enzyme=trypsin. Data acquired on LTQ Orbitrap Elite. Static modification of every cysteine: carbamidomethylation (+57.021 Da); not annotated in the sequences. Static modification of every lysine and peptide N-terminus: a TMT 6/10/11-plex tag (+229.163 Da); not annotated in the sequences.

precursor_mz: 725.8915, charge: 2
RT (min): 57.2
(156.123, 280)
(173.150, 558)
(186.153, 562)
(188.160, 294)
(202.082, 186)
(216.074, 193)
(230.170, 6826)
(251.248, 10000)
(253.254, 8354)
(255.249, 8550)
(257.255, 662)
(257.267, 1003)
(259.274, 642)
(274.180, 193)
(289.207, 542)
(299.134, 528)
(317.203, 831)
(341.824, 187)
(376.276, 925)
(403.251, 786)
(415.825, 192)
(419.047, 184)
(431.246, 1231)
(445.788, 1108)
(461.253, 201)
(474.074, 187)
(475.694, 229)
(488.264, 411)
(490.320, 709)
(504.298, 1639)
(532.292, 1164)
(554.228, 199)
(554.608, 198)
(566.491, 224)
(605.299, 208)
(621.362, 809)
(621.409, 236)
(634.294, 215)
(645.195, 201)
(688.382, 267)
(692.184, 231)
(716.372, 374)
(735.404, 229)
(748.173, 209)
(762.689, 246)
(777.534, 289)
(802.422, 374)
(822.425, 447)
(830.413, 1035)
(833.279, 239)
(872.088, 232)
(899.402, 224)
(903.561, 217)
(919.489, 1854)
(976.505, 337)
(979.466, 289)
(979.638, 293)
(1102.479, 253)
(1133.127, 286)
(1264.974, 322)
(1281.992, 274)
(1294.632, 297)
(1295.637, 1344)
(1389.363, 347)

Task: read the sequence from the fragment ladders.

Precursor: m/z 725.8915; charge: 2+; neutral mass: 1449.768 Da.

y series, C-terminal end first, starting from the mass of water plus a proton (19.018):
y1 376.276: +357.258 = K(+229.16)
y2 490.320: +114.044 = N
y3 621.362: +131.042 = M
y4 735.404: +114.042 = N
y6 919.489: +184.085 = tentatively P + S, order unknown
Gap from the last y ion to MH+: 531.29 = a gap, not read here

The b series goes from the N-terminus, and its starting value is a proton (1.007):
b1 317.203: +316.196 = S with the terminal +229.16
b2 431.246: +114.043 = N
b3 532.292: +101.046 = T
b5 716.372: +184.080 = tentatively P + S, order unknown

That gives SNT[184.080 Da]NMNK; these steps do not settle the rest.

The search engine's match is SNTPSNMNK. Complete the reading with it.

PS weighs 184.085, for the gap of 184.080.
Whole peptide: calculated 1449.765 Da, measured 1449.768.

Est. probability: 0.99
Ions assigned: 230.170 -> cleaved tag, 919.489 -> y6, 504.298 -> a3, 431.246 -> b2, 532.292 -> b3, 376.276 -> y1, 317.203 -> b1, 621.362 -> y3, 403.251 -> a2, 490.320 -> y2, 289.207 -> a1, 299.134 -> internal PSN, 716.372 -> b5, 688.382 -> a5, 735.404 -> y4